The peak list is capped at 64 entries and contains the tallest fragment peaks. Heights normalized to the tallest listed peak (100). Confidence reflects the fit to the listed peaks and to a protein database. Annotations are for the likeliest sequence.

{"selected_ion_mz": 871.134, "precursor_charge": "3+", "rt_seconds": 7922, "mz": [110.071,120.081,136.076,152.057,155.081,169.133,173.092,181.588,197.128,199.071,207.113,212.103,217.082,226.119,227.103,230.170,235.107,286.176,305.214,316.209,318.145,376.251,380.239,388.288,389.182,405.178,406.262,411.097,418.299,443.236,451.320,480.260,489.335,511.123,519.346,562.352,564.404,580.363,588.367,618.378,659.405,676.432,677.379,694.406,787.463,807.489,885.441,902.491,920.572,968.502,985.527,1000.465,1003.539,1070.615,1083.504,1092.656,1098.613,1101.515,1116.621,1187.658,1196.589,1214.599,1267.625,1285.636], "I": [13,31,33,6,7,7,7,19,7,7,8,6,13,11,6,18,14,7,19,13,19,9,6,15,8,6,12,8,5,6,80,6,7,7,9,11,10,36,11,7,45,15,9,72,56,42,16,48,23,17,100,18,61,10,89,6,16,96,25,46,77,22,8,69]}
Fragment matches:
136.08 Y immonium
155.08 internal AT-18
173.09 internal AT
199.07 internal DT-18
207.11 internal AY-28
217.08 internal DT
235.11 internal AY
286.18 internal TLA
305.21 tag ion
406.26 b1
451.32 y1
519.35 b2
562.35 y2-18
580.36 y2
588.37 b3-98
659.41 b4-98
677.38 y3-17
694.41 y3
787.46 b5-98
807.49 y4
885.44 b5
902.49 b6-98
920.57 y5
1000.47 b6
1003.54 b7-98
1083.50 b7-18
1092.66 y7
1101.52 b7
1116.62 b8-98
1187.66 b9-98
1196.59 b8-18
1214.60 b8
1267.63 b9-18
1285.64 b9
Proposed sequence: [+304.2071]-TIS[+79.9663]AQDTLAYATALLNEK[+304.2071]
Estimated confidence: 0.99
Theoretical neutral mass: 2610.3803 Da | Bond coverage: 13 of 17 | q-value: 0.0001 | Protein match: Ubiquitin carboxyl-terminal hydrolase 24 (Usp24, B1AY13) | Taxon: Mus musculus | Observed mass: 2610.380 Da

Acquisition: The sample analysed here came from Mus musculus. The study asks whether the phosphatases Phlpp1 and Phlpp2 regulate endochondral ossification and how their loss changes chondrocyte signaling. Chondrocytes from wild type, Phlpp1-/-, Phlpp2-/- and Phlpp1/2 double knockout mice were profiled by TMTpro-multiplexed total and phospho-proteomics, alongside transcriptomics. Recorded for this sample: material: chondrocytes; extract: phosphopeptide enriched (Fe-NTA); fraction: 05. Cleaved with trypsin. The instrument in this experiment was Orbitrap Fusion Lumos.